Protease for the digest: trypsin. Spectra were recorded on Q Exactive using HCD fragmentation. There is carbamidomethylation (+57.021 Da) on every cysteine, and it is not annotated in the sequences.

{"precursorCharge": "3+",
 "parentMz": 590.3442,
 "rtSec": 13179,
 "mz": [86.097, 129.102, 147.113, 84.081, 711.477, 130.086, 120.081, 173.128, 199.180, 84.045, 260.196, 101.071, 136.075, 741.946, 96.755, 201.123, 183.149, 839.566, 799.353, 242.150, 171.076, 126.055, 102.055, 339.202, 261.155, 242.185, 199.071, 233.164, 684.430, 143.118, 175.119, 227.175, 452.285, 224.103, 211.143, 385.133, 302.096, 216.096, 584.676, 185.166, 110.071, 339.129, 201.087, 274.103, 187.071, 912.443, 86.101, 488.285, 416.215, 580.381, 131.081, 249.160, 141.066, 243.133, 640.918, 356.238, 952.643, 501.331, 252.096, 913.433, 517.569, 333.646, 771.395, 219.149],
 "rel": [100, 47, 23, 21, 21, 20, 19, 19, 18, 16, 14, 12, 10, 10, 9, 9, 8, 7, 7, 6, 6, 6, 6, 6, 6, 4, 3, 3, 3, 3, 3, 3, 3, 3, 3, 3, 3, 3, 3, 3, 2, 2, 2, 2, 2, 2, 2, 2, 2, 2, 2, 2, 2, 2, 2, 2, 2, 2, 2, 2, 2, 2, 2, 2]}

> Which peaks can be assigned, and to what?
y1 +K (147.113) | y2 +L (260.196) | y5 +GAI (501.331) | y7 +PL (711.477) | y7^2 (356.238) | y8 +K (839.566) | y9 +L (952.643) | y12^2 +SLQ (640.918) | y13^2 +S (684.430) | y14^2 +D (741.946) | b2 +QS (216.096) | y1-18 (129.102) | y1-17 (130.086) | y2-18 (242.185) | b2-17 (199.071) | b4-17 (385.133) | b8-18 (799.353) | b9-18 (912.443) | b9-17 (913.433) | a1 (101.071) | precursor-17^3 (584.676) | int SL-28 (173.128) | int PL-28 (183.149) | int AD (187.071) | int IL-28 (199.180) | int SL (201.123) | int PL (211.143) | int IL (227.175) | int LQ (242.150) | int SAD (274.103) | int PLGA (339.202) | int PLGAI (452.285) | imm(Q-17) (84.045) | imm(K-17) (84.081) | imm(L/I) (86.097)

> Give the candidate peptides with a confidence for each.
QSADSSLQLKPLGAILK [0.99]

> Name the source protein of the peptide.
AP complex subunit beta (TRIADDRAFT_57237, B3RYW3, Trichoplax adhaerens), residues 779 to 795.

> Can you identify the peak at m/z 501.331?
m/z 501.331 is identified as y5, representing the last 5 residues (GAILK), charge 1+.